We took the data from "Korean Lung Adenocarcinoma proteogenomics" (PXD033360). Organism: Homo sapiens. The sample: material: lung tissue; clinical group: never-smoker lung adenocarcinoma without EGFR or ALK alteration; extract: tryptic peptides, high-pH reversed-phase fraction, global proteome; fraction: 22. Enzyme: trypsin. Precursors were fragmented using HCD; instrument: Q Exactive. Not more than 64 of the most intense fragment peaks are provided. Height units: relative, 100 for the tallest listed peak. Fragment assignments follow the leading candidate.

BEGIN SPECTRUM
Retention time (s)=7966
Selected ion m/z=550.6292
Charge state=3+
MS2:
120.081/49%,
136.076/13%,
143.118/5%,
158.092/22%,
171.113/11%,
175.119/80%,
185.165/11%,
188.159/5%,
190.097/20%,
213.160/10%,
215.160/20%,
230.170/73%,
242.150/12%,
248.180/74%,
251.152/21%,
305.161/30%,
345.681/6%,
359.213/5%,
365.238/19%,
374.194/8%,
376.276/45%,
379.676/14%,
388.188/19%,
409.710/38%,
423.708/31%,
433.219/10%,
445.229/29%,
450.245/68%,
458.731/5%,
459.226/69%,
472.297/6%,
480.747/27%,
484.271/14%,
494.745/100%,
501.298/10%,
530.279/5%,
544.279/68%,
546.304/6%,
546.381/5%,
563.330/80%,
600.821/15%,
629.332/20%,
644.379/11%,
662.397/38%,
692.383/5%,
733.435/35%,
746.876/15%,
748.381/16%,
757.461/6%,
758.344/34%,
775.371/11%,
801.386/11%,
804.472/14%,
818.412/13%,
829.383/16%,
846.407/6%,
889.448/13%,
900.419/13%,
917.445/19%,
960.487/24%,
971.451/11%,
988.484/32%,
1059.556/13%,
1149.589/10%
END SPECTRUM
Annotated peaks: 175.119 = y1 +R, 450.245 = y4 +GAF, 563.330 = y5 +L, 662.397 = y6 +V, 733.435 = y7 +A, 804.472 = y8 +A, 1149.589 = y12, 501.298 = b2 +[+229.1629]-RD, 251.152 = b2^2+, 775.371 = b5 +C[+57.0215]GG, 388.188 = b5^2+, 846.407 = b6 +A, 423.708 = b6^2+, 917.445 = b7 +A, 459.226 = b7^2+, 988.484 = b8 +A, 494.745 = b8^2+, 544.279 = b9^2+ +V, 600.821 = b10^2+ +L, 629.332 = b11^2+ +G, 158.092 = y1-NH3, 305.161 = y2-NH3, 433.219 = y4-NH3, 546.304 = y5-NH3, 484.271 = b2-NH3, 242.150 = b2-H2O^2+, 758.344 = b5-NH3, 379.676 = b5-NH3^2+, 829.383 = b6-NH3, 900.419 = b7-NH3, 971.451 = b8-NH3, 818.412 = a6, 889.448 = a7, 960.487 = a8, 143.118 = internal AV-CO, 171.113 = internal AV, 185.165 = internal VL-CO, 213.160 = internal VL, 120.081 = imm. F, 230.170 = intact tag
Interpretation: [+229.1629]-RDC[+57.0215]GGAAAVLGAFR, firm
Mods: a TMT 6/10/11-plex tag on the N-terminus and carbamidomethylation on C3
Chemical formula: C67[13C]4H117N22[15N]O20S
Calculated monoisotopic mass: 1648.8670 Da
Precursor mass error: -0.8 ppm
From protein: Probable aminopeptidase NPEPL1 (NPEPL1, Q8NDH3)
Position in protein: 282-295
Precursor neutral mass: 1648.866 Da
Residues whose order the peaks leave open: R1-D2, C3-G5, A12-F13